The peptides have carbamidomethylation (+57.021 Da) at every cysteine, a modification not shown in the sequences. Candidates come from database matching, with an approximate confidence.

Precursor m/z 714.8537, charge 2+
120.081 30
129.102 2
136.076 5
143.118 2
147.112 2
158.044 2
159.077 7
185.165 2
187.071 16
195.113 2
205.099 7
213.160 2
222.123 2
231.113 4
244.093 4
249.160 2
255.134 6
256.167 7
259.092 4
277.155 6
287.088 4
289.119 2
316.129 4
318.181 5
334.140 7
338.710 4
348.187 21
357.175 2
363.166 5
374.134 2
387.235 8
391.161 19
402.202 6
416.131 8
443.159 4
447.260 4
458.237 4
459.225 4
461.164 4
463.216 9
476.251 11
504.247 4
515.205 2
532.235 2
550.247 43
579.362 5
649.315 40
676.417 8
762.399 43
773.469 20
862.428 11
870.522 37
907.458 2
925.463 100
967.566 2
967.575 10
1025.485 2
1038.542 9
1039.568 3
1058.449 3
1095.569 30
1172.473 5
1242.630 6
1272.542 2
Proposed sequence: GEFGIYLVSDGGSK
Posterior probability: 99%
Modified residues: none; Chemical formula: C64H97N15O22; Monoisotopic mass: 1427.6933 Da; Share of listed intensity explained: 70%; Precursor neutral mass: 1427.693 Da; Stretches of unproven order: G1-E2, G11-S13
Ions assigned: imm F 120.081 | y1-18 129.102 | imm Y 136.076 | y1 147.112 | a2 159.077 | int. LV-28 185.165 | b2 187.071 | int. FG 205.099 | int. LV 213.160 | int. IY-28 249.160 | int. IY 277.155 | b3-18 316.129 | int. FGI 318.181 | b3 334.140 | y4 348.187 | a4 363.166 | b4 391.161 | int. GIYL 447.260 | y5 463.216 | a5 476.251 | b5 504.247 | y6-18 532.235 | y6 550.247 | y7 649.315 | y8 762.399 | y9-18 907.458 | y9 925.463 | y10 1038.542 | y11 1095.569 | y12 1242.630

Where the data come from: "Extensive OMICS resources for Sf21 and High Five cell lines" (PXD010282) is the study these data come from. The study covers Spodoptera frugiperda and Trichoplusia ni. Sample details: strain: High Five; material: cells; extract: tryptic peptides, high pH reversed-phase prefractionated; method: MaxQuant Andromeda peak list, HCD FTMS. Proteins were cut into peptides with trypsin. Fragments with a clear isotope pattern were recalculated as singly charged ions.